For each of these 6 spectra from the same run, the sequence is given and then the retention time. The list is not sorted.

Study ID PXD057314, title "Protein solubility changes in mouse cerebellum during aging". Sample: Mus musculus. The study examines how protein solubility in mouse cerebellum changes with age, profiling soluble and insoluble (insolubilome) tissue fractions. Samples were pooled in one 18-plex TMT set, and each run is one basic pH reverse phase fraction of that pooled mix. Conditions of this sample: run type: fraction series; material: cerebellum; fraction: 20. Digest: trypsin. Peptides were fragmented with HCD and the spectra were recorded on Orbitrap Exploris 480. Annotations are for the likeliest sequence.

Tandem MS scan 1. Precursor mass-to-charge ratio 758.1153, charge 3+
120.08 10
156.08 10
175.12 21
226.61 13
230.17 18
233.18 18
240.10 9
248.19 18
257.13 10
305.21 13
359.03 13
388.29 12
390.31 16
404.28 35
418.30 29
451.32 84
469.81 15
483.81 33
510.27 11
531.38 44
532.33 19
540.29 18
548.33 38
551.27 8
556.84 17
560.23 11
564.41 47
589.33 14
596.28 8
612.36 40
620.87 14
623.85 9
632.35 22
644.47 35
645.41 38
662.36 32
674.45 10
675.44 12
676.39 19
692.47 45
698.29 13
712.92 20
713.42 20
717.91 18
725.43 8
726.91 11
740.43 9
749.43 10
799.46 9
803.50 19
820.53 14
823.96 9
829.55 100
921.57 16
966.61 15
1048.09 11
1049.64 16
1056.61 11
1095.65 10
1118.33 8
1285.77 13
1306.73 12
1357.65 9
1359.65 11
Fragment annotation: y1 +K[+304.2071] 451.32, y2 +L 564.41, y3 +Q 692.47, y4 +Q 820.53, y5 +T 921.57, y6 +Q 1049.64, y8 +EQ 1306.73, b1 +[+304.2071]-L 418.30, b2 +L 531.38, b3 +I 644.47, b5 +NA 829.55, b6 +H 966.61, b6++ 483.81, b7 +E 1095.65, b7++ 548.33, b8++ +Q 612.36, b9++ +Q 676.39, b10++ +T 726.91, y3-H2O 674.45, y3-NH3 675.44, y4-NH3 803.50, b10-H2O++ 717.91, a1 390.31, int(QQ) 257.13, intact tag 305.21
Proposed sequence: [+304.2071]-LLINAHEQQTQQLK[+304.2071]
Chance of being right: 99%
RT (min): 84.5

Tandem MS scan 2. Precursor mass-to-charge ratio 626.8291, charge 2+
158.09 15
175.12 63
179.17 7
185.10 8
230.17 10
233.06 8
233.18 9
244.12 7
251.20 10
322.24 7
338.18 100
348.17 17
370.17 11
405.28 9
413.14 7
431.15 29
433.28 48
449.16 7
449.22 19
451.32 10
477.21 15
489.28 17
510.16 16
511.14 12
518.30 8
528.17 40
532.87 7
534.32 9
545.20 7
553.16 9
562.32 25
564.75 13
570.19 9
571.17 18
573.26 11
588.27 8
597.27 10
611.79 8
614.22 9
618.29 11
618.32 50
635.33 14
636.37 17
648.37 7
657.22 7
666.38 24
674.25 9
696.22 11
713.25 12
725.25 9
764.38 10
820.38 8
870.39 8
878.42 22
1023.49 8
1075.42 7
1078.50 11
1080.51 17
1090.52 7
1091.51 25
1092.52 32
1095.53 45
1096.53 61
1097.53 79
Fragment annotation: y1 +R 175.12, y4 +NVT 489.28, y5 +E 618.32, y7 +SD 820.38, b1 +[+304.2071]-Q 433.28, b3 +SD 635.33, b4 +E 764.38, b5 +N 878.42, y1-NH3 158.09, a1 405.28
Proposed sequence: [+304.2071]-QSDENVTR
Chance of being right: 95%
RT (min): 13.9

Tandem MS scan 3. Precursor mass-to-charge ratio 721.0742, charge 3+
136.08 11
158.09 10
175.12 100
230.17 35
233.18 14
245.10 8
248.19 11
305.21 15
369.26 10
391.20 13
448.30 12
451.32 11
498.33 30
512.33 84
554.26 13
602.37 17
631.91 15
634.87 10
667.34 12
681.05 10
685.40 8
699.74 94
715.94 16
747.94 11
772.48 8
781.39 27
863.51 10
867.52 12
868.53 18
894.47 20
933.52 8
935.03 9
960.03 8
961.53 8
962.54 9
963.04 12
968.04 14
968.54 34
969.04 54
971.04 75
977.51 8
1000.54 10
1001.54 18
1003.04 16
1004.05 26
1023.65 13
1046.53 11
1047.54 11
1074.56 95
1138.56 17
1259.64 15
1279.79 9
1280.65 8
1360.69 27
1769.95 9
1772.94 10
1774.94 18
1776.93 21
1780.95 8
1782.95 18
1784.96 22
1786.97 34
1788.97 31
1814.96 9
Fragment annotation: y1 +R 175.12, y3 +TD 391.20, y4 +Y 554.26, y5 +L 667.34, y6 +N 781.39, y7 +I 894.47, y9 +PM[+15.9949] 1138.56, b1++ +[+304.2071]-K[+304.2071] 369.26, b3++ +TG 448.30, b4 +Q 1023.65, b4++ 512.33, b8++ 747.94, y1-NH3 158.09, y8-CH4SO 977.51, y9-CH4SO 1074.56, y11-CH4SO 1259.64, y12-CH4SO 1360.69, parent-CH4SO+++ 699.74, immonium Y 136.08, intact tag 305.21
Proposed sequence: [+304.2071]-K[+304.2071]TGQPM[+15.9949]INLYTDR
Chance of being right: 99%
RT (min): 84.1

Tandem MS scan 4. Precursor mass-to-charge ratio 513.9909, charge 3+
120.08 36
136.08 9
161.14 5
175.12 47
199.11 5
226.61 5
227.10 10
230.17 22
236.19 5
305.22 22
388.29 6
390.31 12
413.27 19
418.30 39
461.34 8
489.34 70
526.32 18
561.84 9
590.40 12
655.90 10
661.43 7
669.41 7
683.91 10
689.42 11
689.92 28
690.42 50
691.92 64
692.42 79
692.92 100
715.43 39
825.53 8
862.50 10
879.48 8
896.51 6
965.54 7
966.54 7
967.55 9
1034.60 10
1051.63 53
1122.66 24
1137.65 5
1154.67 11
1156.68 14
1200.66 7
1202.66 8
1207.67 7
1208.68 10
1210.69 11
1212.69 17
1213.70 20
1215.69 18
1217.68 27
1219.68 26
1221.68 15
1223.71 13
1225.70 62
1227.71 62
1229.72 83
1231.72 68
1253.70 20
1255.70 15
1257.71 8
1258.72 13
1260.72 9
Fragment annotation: y1 +R 175.12, y4 +FAK[+304.2071] 825.53, y4++ 413.27, y6 +PE 1051.63, y6++ 526.32, y7 +A 1122.66, y7++ 561.84, b1 +[+304.2071]-L 418.30, b2 +A 489.34, b4 +PE 715.43, b5 +F 862.50, y2-NH3 590.40, y3-NH3 661.43, y6-NH3 1034.60, a1 390.31, a2 461.34, immonium F 120.08, intact tag 305.22
Proposed sequence: [+304.2071]-LAPEFAK[+304.2071]R
Chance of being right: 98%
RT (min): 71.5

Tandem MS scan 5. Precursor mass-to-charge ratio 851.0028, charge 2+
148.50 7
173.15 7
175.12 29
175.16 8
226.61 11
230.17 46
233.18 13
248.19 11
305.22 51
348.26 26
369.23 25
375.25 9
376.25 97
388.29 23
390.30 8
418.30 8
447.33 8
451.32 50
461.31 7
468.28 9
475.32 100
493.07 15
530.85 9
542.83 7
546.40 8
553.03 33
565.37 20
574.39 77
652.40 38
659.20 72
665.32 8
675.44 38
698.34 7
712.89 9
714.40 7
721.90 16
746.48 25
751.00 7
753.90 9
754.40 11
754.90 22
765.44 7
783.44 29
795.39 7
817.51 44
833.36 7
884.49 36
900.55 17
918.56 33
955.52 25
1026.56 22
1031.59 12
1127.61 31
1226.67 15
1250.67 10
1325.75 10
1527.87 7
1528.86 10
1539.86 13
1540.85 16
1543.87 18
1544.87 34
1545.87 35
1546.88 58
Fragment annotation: y1 +K[+304.2071] 451.32, y2 +N 565.37, y3 +S 652.40, y4 +M 783.44, y5 +T 884.49, y6 +A 955.52, y7 +A 1026.56, y8 +T 1127.61, y9 +V 1226.67, y10 +V 1325.75, b1 +[+304.2071]-A 376.25, b2 +V 475.32, b3 +V 574.39, b4 +T 675.44, b5 +A 746.48, b6 +A 817.51, b7 +T 918.56, b10 +MSN 1250.67, b7-H2O 900.55, b8-H2O 1031.59, a1 348.26, a2 447.33, a3 546.40, intact tag 305.22
Proposed sequence: [+304.2071]-AVVTAATMSNK[+304.2071]
Chance of being right: 99%
RT (min): 78.7

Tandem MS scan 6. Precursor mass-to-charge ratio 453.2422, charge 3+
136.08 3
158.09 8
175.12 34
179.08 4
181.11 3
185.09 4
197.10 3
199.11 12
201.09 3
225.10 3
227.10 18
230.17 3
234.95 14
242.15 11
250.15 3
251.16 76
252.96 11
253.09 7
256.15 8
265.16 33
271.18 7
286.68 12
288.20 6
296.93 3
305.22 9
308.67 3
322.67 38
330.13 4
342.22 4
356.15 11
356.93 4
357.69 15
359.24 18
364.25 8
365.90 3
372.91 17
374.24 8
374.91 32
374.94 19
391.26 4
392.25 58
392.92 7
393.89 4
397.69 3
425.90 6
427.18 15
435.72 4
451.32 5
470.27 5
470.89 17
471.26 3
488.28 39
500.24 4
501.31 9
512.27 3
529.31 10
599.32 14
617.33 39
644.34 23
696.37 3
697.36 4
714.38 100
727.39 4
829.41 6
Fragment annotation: y1 +R 175.12, y2 +I 288.20, y3 +A 359.24, y4 +E 488.28, y5 +E 617.33, y6 +P 714.38, y6++ 357.69, y7 +D 829.41, b1 +[+304.2071]-S 392.25, b2 +H 529.31, b2++ 265.16, b3 +D 644.34, b3++ 322.67, b5++ +PE 435.72, b6++ +E 500.24, y1-NH3 158.09, y2-NH3 271.18, y3-NH3 342.22, y4-H2O 470.27, y4-NH3 471.26, y5-H2O 599.32, y6-H2O 696.37, y6-NH3 697.36, b2-H2O++ 256.15, a1 364.25, a2 501.31, int(PE-CO) 199.11, int(EA) 201.09, int(HD-CO) 225.10, int(PE) 227.10, int(HD) 253.09, int(EEA) 330.13, int(PEE) 356.15, int(PEEA) 427.18, intact tag 305.22
Proposed sequence: [+304.2071]-SHDPEEAIR
Chance of being right: 99%
RT (min): 20.8